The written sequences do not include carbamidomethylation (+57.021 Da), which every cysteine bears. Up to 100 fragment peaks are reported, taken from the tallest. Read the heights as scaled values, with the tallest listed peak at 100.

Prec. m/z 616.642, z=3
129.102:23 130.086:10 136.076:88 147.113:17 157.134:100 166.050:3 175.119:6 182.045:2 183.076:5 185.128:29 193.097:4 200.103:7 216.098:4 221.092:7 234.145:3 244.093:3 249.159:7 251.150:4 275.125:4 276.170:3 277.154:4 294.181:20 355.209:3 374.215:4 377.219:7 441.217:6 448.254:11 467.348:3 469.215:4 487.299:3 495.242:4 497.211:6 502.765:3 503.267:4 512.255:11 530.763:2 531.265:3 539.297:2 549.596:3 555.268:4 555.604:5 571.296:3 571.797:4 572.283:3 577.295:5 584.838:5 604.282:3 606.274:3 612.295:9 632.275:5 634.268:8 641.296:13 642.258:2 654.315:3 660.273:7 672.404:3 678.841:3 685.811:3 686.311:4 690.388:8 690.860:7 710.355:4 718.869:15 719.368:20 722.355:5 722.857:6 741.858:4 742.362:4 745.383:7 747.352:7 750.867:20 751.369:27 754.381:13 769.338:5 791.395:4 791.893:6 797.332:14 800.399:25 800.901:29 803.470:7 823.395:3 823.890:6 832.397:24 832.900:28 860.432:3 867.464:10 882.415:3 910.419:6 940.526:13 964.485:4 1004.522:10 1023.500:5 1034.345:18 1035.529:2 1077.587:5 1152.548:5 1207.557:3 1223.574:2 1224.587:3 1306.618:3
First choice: ALYGSNTHHIIEAM(ox)FK, 99%
Bonds covered: 13 of 15; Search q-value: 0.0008; Organism: Acetivibrio thermocellus; Stretches of unproven order: A1-L2, N6-T7
Fragment ions: y1 (147.113), y2 (294.181), y3 (441.217), y4 (512.255), y5 (641.296), y6 (754.381), y7 (867.464), y8 (1004.522), y8++ (502.765), y9++ (571.296), y11++ (678.841), y12++ (722.355), y13++ (750.867), y14++ (832.397), y14+++ (555.268), b2 (185.128), y1-H2O (129.102), y1-NH3 (130.086), y2-H2O (276.170), y2-NH3 (277.154), y3-CH4SO (377.219), y4-CH4SO (448.254), y5-CH4SO (577.295), y7-CH4SO (803.470), y8-CH4SO (940.526), y9-CH4SO (1077.587), y9-CH4SO++ (539.297), y13-CH4SO++ (718.869), y13-H2O++ (741.858), y14-CH4SO++ (800.399), y14-H2O++ (823.395), y14-NH3++ (823.890), a2 (157.134), YG-CO internal (193.097), NT internal (216.098), YG internal (221.092), HI internal (251.150), HH internal (275.125), imm(Y) (136.076), y14+++ 13C (555.604), y9++ 13C (571.797), y13-CH4SO++ 13C (719.368), y12++ 13C (722.857), y13-H2O++ 13C (742.362), y13++ 13C (751.369), y14-CH4SO++ 13C (800.901), y14++ 13C (832.900)

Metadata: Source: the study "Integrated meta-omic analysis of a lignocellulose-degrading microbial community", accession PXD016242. The digestion used trypsin. Tandem mass spectra were obtained on Q Exactive by means of HCD fragmentation.